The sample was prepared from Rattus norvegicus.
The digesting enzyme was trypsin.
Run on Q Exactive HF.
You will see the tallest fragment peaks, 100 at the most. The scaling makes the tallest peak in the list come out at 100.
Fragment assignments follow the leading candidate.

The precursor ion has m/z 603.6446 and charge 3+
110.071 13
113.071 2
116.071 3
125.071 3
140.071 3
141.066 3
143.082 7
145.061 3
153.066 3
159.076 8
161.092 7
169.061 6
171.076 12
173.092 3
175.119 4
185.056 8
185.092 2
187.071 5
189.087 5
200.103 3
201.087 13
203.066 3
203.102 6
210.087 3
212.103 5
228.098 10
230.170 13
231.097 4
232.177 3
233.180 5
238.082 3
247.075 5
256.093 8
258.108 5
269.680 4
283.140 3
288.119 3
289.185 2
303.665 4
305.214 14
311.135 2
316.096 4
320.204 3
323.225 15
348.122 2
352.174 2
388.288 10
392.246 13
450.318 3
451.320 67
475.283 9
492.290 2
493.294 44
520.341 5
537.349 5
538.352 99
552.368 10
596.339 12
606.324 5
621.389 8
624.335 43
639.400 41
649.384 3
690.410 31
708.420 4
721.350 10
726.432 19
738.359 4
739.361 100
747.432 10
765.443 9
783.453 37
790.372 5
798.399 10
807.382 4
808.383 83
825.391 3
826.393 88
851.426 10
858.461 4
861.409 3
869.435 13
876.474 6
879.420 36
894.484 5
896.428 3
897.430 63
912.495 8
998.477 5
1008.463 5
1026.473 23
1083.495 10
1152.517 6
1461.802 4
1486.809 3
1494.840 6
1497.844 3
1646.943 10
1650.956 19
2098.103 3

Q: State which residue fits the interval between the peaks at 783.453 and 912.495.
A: The two peaks differ by 129.042; this matches glutamate (E), residue mass 129.043.

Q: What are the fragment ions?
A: y1 at 451.320, y2 at 538.352, y2^2 at 269.680, y3 at 639.400, y3^2 at 320.204, y4 at 726.432, y5 at 783.453, y6 at 912.495, b1 at 392.246, b2 at 493.294, b3 at 624.335, b4 at 739.361, b5 at 826.393, b6 at 897.430, b7 at 1026.473, b8 at 1083.495, y2-H2O at 520.341, y3-H2O at 621.389, y4-H2O at 708.420, y5-H2O at 765.443, y6-H2O at 894.484, b2-H2O at 475.283, b3-H2O at 606.324, b4-H2O at 721.350, b5-H2O at 808.383, b6-H2O at 879.420, b7-H2O at 1008.463, b9-H2O at 1152.517, a3 at 596.339, a5 at 798.399, a6 at 869.435, a7 at 998.477, internal SA-H2O at 141.066, internal GS at 145.061, internal SA at 159.076, internal ST-CO at 161.092, internal EG-H2O at 169.061, internal ST-H2O at 171.076, internal AE-CO at 173.092, internal DS-H2O at 185.056, internal EG at 187.071, internal ST at 189.087, internal AE at 201.087, internal DS at 203.066, internal MD at 247.075, internal AEG at 258.108, internal SAE at 288.119, internal TMD at 348.122, whole tag at 305.214

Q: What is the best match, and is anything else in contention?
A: [+304.2071]-STMDSAEGSTSK[+304.2071] - near certain

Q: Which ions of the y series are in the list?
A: y1, y2, y3, y4, y5 and y6.

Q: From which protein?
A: Coiled coil domain containing 88A (Ccdc88a, A0ABK0LW68), residues 481 to 492.